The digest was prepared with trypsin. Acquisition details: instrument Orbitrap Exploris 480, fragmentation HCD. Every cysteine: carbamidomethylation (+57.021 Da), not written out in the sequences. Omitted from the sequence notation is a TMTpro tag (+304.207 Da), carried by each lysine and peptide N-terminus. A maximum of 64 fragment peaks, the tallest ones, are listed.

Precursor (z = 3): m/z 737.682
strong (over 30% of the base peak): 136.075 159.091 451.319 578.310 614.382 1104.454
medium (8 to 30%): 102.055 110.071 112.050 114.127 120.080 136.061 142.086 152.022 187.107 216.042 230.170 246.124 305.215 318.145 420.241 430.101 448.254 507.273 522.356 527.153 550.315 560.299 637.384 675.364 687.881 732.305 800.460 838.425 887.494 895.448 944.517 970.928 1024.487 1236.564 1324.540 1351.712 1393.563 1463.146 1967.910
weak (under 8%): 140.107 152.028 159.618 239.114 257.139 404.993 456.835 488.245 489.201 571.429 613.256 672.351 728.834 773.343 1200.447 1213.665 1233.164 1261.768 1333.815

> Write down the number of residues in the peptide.
13 residues in total.

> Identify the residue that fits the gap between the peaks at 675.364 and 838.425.
The observed gap, 163.061, agrees with the residue mass of tyrosine (Y), 163.063.

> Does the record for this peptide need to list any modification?
Yes, it bears phosphorylation on Y8.

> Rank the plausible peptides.
DSAPYGEY(+79.97)GSWYK
Chance of being right: 99%

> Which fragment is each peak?
102.055 E immonium, 136.075 Y immonium, 159.091 W immonium, 216.042 Y(ph) immonium, 305.215 tag ion, 318.145 internal-PYG, 420.241 b(1), 430.101 internal-GEY(+79.97), 451.319 y(1), 507.273 b(2), 550.315 a(3), 560.299 b(3)-H2O, 578.310 b(3), 614.382 y(2), 675.364 b(4), 800.460 y(3), 838.425 b(5), 887.494 y(4), 895.448 b(6), 944.517 y(5), 1024.487 b(7), 1324.540 b(9), 1393.563 b(10)-H2O

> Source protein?
Kinesin light chain 2 (KLC2, Q9H0B6), residues 427 to 439.

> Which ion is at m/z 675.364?
The peak at m/z 675.364 is assigned to b(4), which represents the first 4 residues (DSAP), charge 1+.

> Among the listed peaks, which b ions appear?
b1, b2, b3, b4, b5, b6, b7 and b9.